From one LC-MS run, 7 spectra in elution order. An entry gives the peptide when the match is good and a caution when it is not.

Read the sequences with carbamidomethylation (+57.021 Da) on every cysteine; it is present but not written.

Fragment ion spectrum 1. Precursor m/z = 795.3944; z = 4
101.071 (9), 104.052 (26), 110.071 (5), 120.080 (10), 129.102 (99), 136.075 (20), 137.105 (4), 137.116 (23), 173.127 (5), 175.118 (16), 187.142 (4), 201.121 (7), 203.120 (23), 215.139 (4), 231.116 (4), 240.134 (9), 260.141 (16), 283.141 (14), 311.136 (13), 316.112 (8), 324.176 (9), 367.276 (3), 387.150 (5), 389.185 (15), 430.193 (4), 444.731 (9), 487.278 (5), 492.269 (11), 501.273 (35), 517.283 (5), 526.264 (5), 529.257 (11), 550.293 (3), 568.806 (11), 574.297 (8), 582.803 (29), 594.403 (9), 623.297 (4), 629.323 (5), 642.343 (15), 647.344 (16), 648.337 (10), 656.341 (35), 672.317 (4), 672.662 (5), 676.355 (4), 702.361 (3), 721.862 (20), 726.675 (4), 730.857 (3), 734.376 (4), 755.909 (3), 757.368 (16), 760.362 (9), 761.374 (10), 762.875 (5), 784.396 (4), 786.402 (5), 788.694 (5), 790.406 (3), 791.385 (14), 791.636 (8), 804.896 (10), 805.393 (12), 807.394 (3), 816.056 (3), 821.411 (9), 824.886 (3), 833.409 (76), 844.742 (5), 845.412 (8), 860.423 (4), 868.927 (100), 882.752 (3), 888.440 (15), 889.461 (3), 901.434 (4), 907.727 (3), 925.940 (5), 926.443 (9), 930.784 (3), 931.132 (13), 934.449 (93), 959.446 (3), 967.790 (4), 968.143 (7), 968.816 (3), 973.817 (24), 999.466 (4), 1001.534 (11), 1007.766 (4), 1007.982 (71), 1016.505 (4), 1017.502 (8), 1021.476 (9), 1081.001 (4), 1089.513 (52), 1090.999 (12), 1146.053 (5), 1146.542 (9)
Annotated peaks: 175.118 y1 +R; 550.293 y4 +FVE; 647.344 y5 +P; 324.176 y5++; 734.376 y6 +S; 821.411 y7 +S; 1021.476 y9 +AE; 761.374 y13++; 804.896 y14++ +S; 833.409 y15++ +G; 868.927 y16++ +A; 934.449 y17++ +M; 623.297 y17+++; 1007.982 y18++ +F; 672.317 y18+++; 1089.513 y19++ +Y; 726.675 y19+++; 1146.053 y20++ +I; 845.412 y22+++ +DK; 930.784 y24+++ +KQ; 973.817 y25+++ +E; 1016.505 y26+++ +K; 260.141 b2 +MK; 389.185 b3 +E; 517.283 b4 +K; 760.362 b6 +QD; 888.440 b7 +K; 444.731 b7++; 1001.534 b8 +I; 501.273 b8++; 582.803 b9++ +Y; 656.341 b10++ +F; 721.862 b11++ +M; 757.368 b12++ +A; 844.742 b22+++; 824.886 y15-NH3++; 860.423 y16-NH3++; 925.940 y17-NH3++; 999.466 y18-NH3++; 1081.001 y19-NH3++; 492.269 b8-H2O++; 574.297 b9-NH3++; 283.141 int YF-CO; 311.136 int YF; 101.071 imm(Q); 104.052 imm(M); 120.080 imm(F); 136.075 imm(Y); 805.393 y14++ 13C; 926.443 y17-NH3++ 13C
Call: MKEKQDKIYFMAGSSRKEAESSPFVER (99%)
Precursor error: -3.2 ppm | Bond coverage: 20 of 26

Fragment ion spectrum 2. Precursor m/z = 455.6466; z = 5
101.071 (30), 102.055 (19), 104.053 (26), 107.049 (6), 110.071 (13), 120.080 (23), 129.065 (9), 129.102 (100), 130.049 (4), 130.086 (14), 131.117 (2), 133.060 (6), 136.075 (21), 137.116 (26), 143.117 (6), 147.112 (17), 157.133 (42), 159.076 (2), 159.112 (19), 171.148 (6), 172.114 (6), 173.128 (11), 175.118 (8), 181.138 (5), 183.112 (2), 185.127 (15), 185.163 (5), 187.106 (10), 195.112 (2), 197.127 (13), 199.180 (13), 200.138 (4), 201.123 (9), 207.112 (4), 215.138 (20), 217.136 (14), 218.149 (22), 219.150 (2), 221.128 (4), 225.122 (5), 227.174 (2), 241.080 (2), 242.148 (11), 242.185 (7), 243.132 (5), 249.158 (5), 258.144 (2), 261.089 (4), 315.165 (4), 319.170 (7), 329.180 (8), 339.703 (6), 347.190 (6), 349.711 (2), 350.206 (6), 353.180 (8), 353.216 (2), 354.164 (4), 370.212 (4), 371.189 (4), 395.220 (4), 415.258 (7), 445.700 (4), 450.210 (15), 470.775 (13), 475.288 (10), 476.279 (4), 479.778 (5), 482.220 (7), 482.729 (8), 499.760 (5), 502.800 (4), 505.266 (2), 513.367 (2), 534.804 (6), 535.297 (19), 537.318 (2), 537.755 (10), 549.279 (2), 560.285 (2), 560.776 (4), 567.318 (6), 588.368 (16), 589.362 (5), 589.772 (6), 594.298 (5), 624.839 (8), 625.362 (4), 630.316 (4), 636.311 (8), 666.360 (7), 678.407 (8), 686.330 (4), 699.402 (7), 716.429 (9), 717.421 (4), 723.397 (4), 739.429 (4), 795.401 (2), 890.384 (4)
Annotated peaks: 147.112 y1 +K; 218.149 y2 +A; 347.190 y3 +E; 475.288 y4 +K; 588.368 y5 +L; 716.429 y6 +Q; 415.258 y7++ +I; 479.778 y8++ +E; 185.127 b2 +AL; 686.330 b6; 537.755 b9++ +KME; 594.298 b10++ +L; 129.102 y1-H2O; 130.086 y1-NH3; 200.138 y2-H2O; 201.123 y2-NH3; 329.180 y3-H2O; 699.402 y6-NH3; 349.711 y6-H2O++; 350.206 y6-NH3++; 470.775 y8-H2O++; 534.804 y9-H2O++; 535.297 y9-NH3++; 157.133 a2; 353.180 int ELQ-H2O; 371.189 int ELQ; 101.071 imm(Q); 102.055 imm(E); 104.053 imm(M)
Call: ALKDEEKMELQEIQLKEAK with an M+1 precursor (90%)
Bond coverage: 12 of 18

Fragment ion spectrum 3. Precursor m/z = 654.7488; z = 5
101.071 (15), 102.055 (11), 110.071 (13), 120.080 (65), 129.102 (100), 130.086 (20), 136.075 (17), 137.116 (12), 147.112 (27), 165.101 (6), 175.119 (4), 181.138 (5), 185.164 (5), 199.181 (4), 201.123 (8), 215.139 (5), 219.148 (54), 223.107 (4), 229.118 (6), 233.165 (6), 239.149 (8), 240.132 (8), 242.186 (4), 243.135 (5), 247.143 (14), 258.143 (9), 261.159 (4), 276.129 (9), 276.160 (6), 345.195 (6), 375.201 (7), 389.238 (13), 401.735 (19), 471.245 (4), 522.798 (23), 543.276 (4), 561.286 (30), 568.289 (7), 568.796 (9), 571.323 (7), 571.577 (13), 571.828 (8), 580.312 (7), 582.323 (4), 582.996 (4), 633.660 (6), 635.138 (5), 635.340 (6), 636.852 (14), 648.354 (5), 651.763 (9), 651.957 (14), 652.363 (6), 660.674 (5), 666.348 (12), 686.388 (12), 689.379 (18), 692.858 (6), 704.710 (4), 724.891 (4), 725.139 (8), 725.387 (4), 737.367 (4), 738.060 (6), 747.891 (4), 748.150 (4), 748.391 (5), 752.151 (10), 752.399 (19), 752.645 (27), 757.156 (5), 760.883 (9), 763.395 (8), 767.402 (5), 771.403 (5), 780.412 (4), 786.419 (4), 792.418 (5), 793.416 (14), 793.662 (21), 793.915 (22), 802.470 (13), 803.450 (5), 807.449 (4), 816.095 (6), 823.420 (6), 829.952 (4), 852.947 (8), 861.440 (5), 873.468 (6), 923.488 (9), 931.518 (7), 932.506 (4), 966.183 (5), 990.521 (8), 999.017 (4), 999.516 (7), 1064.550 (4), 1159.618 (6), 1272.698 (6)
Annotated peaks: 147.112 y1 +K; 276.160 y2 +E; 389.238 y3 +I; 561.286 y5 +GD; 689.379 y6 +K; 345.195 y6++; 802.470 y7 +L; 401.735 y7++; 931.518 y8 +E; 522.798 y9++ +L; 1159.618 y10 +D; 580.312 y10++; 1272.698 y11 +L; 636.852 y11++; 686.388 y12++ +V; 807.449 y14++ +NK; 582.323 y15+++ +M; 999.017 y17++ +HD; 738.060 y19+++ +SK; 792.418 y20+++ +Y; 247.143 b2 +VF; 375.201 b3 +Q; 666.348 b5 +KY; 767.402 b6 +T; 763.395 b12++; 633.660 b15+++ +MNK; 999.516 b16++ +V; 780.412 b19+++ +LDL; 823.420 b20+++ +E; 129.102 y1-H2O; 130.086 y1-NH3; 258.143 y2-H2O; 543.276 y5-H2O; 648.354 b5-H2O; 990.521 b16-H2O++; 219.148 a2; 201.123 int LD-CO; 215.139 int LE-CO; 229.118 int LD; 242.186 int LK; 243.135 int LE; 471.245 int LDLE; 101.071 imm(Q); 102.055 imm(E); 110.071 imm(H); 120.080 imm(F); 136.075 imm(Y)
Call: VFQKYTKYSKHDMNKVLDLELKGDIEK (99%)
Precursor error: -2.7 ppm | Bond coverage: 20 of 26

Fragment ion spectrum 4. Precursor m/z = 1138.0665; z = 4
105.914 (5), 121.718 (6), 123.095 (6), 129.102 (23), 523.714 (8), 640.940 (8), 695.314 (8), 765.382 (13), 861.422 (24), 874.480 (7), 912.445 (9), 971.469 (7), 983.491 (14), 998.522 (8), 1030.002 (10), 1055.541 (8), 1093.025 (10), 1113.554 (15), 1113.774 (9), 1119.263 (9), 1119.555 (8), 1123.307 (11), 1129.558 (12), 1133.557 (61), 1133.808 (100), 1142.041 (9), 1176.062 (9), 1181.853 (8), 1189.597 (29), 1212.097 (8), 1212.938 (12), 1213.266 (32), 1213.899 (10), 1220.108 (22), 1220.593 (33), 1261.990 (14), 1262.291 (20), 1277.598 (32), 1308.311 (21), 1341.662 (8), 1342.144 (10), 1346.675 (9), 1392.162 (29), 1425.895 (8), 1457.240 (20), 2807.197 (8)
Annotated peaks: 861.422 y7; 971.469 y16++; 1142.041 y19++ +VEI; 1220.108 y21++ +GV; 1277.598 y22++ +D; 1341.662 y23++ +K; 1392.162 y24++ +T; 1212.938 y32+++; 1261.990 y33+++ +F; 765.382 b7; 912.445 b8 +F; 983.491 b9 +A; 1055.541 b19++; 1133.557 parent-NH3++++; 1133.808 parent-NH3++++ 13C; 1213.266 y32+++ 13C
Call: VSLDVNHFAPDELTVKTKDGVVEITGKHEERQDEHGYISR with an M+1 precursor (80%); else VSLDVNHFAPDELTVKTKDGVVEITGKHEERQ(deam)DEHGYISR (5%)
The extra dalton could be deamidation or an isotope peak.

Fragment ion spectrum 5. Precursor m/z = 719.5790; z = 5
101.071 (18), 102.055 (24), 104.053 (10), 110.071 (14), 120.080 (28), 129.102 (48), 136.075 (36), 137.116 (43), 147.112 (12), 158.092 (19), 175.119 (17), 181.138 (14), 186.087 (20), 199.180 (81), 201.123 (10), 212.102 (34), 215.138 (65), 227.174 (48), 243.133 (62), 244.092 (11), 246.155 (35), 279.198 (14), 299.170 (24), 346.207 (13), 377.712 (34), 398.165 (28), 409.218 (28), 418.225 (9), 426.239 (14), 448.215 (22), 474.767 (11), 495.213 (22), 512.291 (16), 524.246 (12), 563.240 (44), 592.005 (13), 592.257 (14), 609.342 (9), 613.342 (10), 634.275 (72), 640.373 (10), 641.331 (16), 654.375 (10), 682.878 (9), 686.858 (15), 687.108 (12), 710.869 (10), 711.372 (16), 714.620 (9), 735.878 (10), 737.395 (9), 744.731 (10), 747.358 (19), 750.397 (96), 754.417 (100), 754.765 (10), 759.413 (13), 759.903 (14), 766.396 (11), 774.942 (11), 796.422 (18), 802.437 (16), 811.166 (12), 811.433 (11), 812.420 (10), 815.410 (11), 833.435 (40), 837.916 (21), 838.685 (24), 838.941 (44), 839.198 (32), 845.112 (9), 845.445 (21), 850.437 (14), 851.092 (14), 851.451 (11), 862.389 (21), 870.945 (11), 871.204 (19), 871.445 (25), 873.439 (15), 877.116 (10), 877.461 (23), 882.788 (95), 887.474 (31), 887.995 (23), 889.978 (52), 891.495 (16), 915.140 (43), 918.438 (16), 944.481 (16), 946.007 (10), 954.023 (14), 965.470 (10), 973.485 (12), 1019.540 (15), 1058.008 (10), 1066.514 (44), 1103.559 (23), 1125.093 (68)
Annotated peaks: 175.119 y1 +R; 246.155 y2 +A; 409.218 y3 +Y; 524.246 y4 +D; 759.903 y13++; 833.435 y14++ +F; 889.978 y15++ +L; 954.023 y16++ +K; 1019.540 y17++ +M; 1125.093 y19++ +PN; 750.397 y19+++; 812.420 y21+++ +AD; 850.437 y22+++ +N; 882.788 y23+++ +P; 915.140 y24+++ +P; 243.133 b2 +IE; 640.373 b5 +LQR; 754.417 b6 +N; 377.712 b6++; 426.239 b7++ +P; 474.767 b8++ +P; 158.092 y1-NH3; 737.395 b6-NH3; 215.138 a2; 186.087 int NA; 212.102 int NP; 398.165 int PNAD; 512.291 int LQRN; 101.071 imm(Q); 102.055 imm(E); 104.053 imm(M); 120.080 imm(F); 136.075 imm(Y)
Call: IELQRNPPPNADPNMKLFTIRGTPQQIDYAR (99%)
Precursor error: +0.4 ppm | Bond coverage: 17 of 30

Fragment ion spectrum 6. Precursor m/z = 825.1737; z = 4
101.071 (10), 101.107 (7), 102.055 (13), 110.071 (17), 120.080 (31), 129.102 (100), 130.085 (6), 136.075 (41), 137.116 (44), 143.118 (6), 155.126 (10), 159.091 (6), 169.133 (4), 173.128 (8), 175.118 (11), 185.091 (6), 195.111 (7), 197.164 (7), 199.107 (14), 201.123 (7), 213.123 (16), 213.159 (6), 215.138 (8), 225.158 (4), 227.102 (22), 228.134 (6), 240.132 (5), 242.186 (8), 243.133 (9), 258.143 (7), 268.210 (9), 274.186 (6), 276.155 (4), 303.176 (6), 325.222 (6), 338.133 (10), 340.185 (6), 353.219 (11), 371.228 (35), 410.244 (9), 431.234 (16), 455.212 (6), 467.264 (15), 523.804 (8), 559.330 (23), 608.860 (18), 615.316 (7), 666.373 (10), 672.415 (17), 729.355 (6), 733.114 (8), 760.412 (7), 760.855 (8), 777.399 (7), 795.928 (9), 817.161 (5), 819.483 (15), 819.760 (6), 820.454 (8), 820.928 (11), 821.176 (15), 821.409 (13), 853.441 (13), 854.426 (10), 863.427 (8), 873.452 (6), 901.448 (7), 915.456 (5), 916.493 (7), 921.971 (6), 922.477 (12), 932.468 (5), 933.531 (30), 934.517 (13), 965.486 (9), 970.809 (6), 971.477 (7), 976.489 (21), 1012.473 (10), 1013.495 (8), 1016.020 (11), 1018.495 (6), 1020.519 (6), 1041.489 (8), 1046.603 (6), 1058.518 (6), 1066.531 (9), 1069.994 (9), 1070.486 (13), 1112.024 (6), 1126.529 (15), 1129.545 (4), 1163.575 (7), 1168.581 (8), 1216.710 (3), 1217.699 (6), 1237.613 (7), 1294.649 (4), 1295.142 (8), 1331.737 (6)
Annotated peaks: 175.118 y1 +R; 303.176 y2 +Q; 431.234 y3 +Q; 559.330 y4 +K; 672.415 y5 +I; 819.483 y6 +F; 410.244 y6++; 933.531 y7 +N; 467.264 y7++; 1046.603 y8 +I; 523.804 y8++; 1216.710 y10 +GL; 608.860 y10++; 1331.737 y11 +N(deam); 666.373 y11++; 760.412 y13++ +ST; 795.928 y14++ +A; 853.441 y15++ +D; 921.971 y16++ +H; 965.486 y17++ +S; 1016.020 y18++ +T; 1294.649 y24++; 863.427 y24+++; 976.489 y27+++ +PEL; 242.186 b2 +KI; 371.228 b3 +E; 1168.581 b11; 1041.489 b20++; 1069.994 b21++ +G; 1126.529 b22++ +L; 916.493 y7-NH3; 225.158 b2-NH3; 353.219 b3-H2O; 101.107 a1; 820.928 parent-NH3++++; 173.128 int VT-CO; 199.107 int EP-CO; 201.123 int VT; 215.138 int IE-CO; 227.102 int EP; 228.134 int QV; 243.133 int IE; 340.185 int IEP; 455.212 int PELD; 101.071 imm(Q); 102.055 imm(E); 110.071 imm(H); 120.080 imm(F); 821.176 parent-NH3++++ 13C; 922.477 y16++ 13C; 1070.486 b21++ 13C; 1295.142 y24++ 13C
Call: KIEPELDGSAQVTSHDASTN(deam)GLINFIKQQR (99%)
Precursor error: +0.6 ppm | Bond coverage: 21 of 29

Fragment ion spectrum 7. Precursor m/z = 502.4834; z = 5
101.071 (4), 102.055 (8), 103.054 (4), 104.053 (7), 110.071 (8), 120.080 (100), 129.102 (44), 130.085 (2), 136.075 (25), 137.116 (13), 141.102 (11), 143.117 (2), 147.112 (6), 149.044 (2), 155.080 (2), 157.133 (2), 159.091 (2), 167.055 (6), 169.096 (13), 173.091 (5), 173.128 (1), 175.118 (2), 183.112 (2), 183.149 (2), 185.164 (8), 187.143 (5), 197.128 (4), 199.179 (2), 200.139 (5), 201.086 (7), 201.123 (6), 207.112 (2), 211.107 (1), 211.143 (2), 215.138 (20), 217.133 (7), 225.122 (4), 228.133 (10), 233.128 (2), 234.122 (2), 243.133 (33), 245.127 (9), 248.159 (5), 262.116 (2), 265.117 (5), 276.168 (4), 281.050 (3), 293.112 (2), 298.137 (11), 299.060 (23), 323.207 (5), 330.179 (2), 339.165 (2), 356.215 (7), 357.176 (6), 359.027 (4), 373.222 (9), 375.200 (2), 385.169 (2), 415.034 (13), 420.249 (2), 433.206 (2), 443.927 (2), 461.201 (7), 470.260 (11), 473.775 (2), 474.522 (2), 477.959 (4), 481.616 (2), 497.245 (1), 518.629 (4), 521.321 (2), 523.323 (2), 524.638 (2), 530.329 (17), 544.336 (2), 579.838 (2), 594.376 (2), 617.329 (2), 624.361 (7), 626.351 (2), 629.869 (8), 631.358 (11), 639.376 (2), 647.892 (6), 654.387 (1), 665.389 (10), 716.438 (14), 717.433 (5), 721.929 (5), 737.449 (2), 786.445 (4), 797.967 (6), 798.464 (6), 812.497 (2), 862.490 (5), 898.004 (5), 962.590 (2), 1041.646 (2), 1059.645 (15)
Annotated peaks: 147.112 y1 +K; 248.159 y2 +T; 523.323 y4 +FK; 624.361 y5 +T; 737.449 y6 +I; 962.590 y8 +PK; 1059.645 y9 +P; 530.329 y9++; 594.376 y10++ +K; 716.438 y12++ +PF; 477.959 y12+++; 797.967 y13++ +Y; 862.490 y14++ +E; 898.004 y15++ +A; 631.358 y16+++ +P; 243.133 b2 +IE; 356.215 b3 +I; 470.260 b4 +N; 617.329 b5 +F; 129.102 y1-H2O; 130.085 y1-NH3; 1041.646 y9-H2O; 521.321 y9-H2O++; 225.122 b2-H2O; 215.138 a2; 141.102 int PA-CO; 169.096 int PA; 173.091 int AE-CO; 200.139 int IN-CO; 201.086 int AE; 217.133 int FP-CO; 228.133 int IN; 234.122 int NF-CO; 245.127 int FP; 262.116 int NF; 265.117 int EY-CO; 276.168 int FK; 293.112 int EY; 298.137 int PAE; 323.207 int KPP; 339.165 int EIN-H2O; 357.176 int EIN; 373.222 int PFK; 375.200 int INF; 461.201 int PAEY; 102.055 imm(E); 120.080 imm(F); 136.075 imm(Y); 798.464 y13++ 13C
Call: IEINFPAEYPFKPPKITFKTK (99%)
Precursor error: -0.9 ppm | Bond coverage: 16 of 20

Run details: The sample derives from Homo sapiens. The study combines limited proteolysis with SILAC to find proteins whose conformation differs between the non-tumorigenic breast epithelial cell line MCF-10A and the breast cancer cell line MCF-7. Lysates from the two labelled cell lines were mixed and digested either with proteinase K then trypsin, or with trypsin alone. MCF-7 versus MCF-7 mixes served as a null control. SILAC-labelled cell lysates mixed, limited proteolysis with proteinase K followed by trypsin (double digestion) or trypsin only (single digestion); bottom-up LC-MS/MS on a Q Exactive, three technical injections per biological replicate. Recorded for this sample: material: cell lysate; method: SILAC, Q Exactive; silac pair: MCF-10A vs MCF-7. Protease used: trypsin. Fragmentation technique: HCD.